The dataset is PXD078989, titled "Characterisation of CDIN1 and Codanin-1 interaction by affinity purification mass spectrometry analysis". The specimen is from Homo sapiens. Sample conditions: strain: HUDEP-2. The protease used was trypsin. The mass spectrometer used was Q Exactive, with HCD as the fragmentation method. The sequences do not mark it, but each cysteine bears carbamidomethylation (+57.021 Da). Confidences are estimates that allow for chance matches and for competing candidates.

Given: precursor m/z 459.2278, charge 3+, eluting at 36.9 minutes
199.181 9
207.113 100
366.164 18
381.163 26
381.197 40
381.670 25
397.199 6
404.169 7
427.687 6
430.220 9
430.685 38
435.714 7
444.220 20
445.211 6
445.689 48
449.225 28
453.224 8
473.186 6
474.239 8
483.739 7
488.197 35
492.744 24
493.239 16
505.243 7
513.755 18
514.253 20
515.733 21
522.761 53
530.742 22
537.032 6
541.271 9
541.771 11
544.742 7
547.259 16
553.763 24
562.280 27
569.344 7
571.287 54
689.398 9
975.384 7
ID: SFPPPGPAEGLLR + a calcium ion in place of two protons (+37.947 Da) (site open) - 40%
Peak annotations:
207.113: a2
381.197: y11^3+
397.199: y7^2+
430.220: y12^3+
453.224: precursor-H2O^3+
474.239: y9^2+
513.755: y10-H2O^2+
514.253: y10-NH3^2+
522.761: y10^2+
562.280: y11-H2O^2+
571.287: y11^2+
975.384: b10